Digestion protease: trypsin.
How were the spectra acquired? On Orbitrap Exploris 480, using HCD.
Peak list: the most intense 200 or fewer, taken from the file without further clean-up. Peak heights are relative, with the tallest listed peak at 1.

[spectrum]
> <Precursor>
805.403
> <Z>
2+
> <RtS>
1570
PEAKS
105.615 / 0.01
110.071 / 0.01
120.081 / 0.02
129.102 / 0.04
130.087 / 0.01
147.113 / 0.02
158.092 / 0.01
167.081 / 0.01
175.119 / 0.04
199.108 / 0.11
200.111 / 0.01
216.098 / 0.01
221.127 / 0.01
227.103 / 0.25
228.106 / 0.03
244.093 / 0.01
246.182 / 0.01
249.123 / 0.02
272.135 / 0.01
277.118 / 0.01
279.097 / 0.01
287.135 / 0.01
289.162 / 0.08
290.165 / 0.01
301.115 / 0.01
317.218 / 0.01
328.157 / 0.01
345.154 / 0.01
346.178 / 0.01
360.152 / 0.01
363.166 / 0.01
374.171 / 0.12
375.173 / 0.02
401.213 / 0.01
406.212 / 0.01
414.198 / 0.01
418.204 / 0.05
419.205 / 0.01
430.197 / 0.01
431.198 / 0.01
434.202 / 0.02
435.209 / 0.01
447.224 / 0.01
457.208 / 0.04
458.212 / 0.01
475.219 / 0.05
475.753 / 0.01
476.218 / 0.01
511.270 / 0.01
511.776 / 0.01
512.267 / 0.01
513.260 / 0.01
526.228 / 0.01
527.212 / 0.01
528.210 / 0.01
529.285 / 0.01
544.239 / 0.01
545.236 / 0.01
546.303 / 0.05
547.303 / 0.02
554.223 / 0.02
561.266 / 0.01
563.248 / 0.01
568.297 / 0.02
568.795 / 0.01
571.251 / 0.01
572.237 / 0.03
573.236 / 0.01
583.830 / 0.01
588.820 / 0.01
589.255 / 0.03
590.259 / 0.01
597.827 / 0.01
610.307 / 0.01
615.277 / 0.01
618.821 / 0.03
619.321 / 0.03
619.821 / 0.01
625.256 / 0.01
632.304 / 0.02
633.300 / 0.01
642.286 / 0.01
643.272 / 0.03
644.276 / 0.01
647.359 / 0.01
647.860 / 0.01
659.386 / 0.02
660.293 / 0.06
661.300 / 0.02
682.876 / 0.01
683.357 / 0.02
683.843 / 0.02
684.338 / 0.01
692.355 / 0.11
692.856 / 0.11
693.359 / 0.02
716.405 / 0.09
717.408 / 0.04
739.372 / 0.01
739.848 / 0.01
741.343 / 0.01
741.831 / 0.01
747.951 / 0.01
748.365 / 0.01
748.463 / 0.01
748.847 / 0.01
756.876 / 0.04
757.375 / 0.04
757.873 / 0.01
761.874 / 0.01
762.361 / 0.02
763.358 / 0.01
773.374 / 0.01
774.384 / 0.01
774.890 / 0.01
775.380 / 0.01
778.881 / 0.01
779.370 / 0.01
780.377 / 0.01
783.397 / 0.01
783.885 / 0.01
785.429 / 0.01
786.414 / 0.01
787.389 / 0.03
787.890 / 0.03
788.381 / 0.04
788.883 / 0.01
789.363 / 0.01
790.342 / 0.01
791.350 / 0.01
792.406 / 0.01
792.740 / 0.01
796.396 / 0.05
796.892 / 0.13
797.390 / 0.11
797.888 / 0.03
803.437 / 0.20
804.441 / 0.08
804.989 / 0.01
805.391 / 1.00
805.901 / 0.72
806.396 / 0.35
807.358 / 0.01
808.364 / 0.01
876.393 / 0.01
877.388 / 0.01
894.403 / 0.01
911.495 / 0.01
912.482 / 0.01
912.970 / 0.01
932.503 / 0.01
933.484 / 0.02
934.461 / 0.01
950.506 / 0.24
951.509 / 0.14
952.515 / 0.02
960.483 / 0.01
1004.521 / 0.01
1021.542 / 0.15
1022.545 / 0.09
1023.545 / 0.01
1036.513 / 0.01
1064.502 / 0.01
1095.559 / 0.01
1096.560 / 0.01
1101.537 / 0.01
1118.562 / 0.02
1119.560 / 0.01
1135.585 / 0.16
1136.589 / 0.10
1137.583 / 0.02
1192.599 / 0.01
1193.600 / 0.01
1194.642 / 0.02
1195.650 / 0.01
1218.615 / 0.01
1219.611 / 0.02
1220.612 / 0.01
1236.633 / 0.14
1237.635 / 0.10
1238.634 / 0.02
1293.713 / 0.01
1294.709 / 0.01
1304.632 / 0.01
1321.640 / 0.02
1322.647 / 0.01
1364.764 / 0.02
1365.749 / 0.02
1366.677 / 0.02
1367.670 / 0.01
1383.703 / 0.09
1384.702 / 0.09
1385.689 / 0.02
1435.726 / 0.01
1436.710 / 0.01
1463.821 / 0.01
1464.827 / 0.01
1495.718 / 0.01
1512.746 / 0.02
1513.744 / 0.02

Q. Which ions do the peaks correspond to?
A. immonium F at 120.081, y1-NH3 at 158.092, y1 at 175.119, a2 at 199.108, a2 M+1 at 200.111, internal TN at 216.098, internal FT-CO at 221.127, b2 at 227.103, b2 M+1 at 228.106, internal FT at 249.123, y2-NH3 at 272.135, internal EF at 277.118, internal TNA at 287.135, y2 at 289.162, y2 M+1 at 290.165, internal FTN-H2O at 345.154, a3 at 346.178, internal FTN at 363.166, b3 at 374.171, b3 M+1 at 375.173, y3 at 418.204, y3 M+1 at 419.205, internal FTNA at 434.202, internal FTNA M+1 at 435.209, a4 at 447.224, b4-H2O at 457.208, b4-H2O M+1 at 458.212, b4 at 475.219, y8^2+ at 475.753, b4 M+1 at 476.218, y9^2+ at 511.270, y9^2+ M+1 at 511.776, y4 at 546.303, y4 M+1 at 547.303, a5 at 561.266, y10^2+ at 568.297, y10^2+ M+1 at 568.795, b5-H2O at 571.251, b5-NH3 at 572.237, b5-NH3 M+1 at 573.236, b5 at 589.255, b5 M+1 at 590.259, y11-NH3^2+ at 610.307, y11^2+ at 618.821, y11^2+ M+1 at 619.321, y11^2+ M+2 at 619.821, a6 at 632.304, b6-H2O at 642.286, b6-NH3 at 643.272, b6-NH3 M+1 at 644.276, y5 at 659.386, b6 at 660.293, b6 M+1 at 661.300, y12-NH3^2+ at 683.843, y12-NH3^2+ M+1 at 684.338, y12^2+ at 692.355, y12^2+ M+1 at 692.856, y12^2+ M+2 at 693.359, y6 at 716.405, y6 M+1 at 717.408, y13-NH3^2+ at 748.365, y13^2+ at 756.876, y13^2+ M+1 at 757.375, y13^2+ M+2 at 757.873, y7-H2O at 785.429, y7-NH3 at 786.414, b7-H2O at 789.363, b7-NH3 at 790.342, b7-NH3 M+1 at 791.350, prec-H2O^2+ at 796.396, prec-NH3^2+ at 796.892, prec-NH3^2+ M+1 at 797.390, prec-NH3^2+ M+2 at 797.888, y7 at 803.437, y7 M+1 at 804.441, b8-H2O at 876.393, b8-H2O M+1 at 877.388, b8 at 894.403, y8-H2O at 932.503, y8-NH3 at 933.484, y8 at 950.506, y8 M+1 at 951.509, y8 M+2 at 952.515, y9-NH3 at 1004.521, y9 at 1021.542, y9 M+1 at 1022.545, y9 M+2 at 1023.545, a10 at 1036.513, b10 at 1064.502, y10-NH3 at 1118.562, y10-NH3 M+1 at 1119.560, y10 at 1135.585, y10 M+1 at 1136.589, y10 M+2 at 1137.583, b11 at 1192.599, b11 M+1 at 1193.600, y11-H2O at 1218.615, y11-NH3 at 1219.611, y11-NH3 M+1 at 1220.612, y11 at 1236.633, y11 M+1 at 1237.635, y11 M+2 at 1238.634, b12 at 1321.640, b12 M+1 at 1322.647, y12-NH3 at 1366.677, y12-NH3 M+1 at 1367.670, y12 at 1383.703, y12 M+1 at 1384.702, y13-NH3 at 1495.718, y13 at 1512.746, y13 M+1 at 1513.744

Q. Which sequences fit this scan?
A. {"PEFTNAFSGLKENR": 0.99}
Further peaks fit a co-eluting peptide: DQGIVLREPSVVAVK, 2+, precursor 805.47. Ions: y1 at 147.113, b2 at 244.093, y2 at 246.182, b3 at 301.115, y3 at 317.218, b4 at 414.198, b8 at 911.495, b11 at 1194.642, b12 at 1293.713, b14 at 1463.821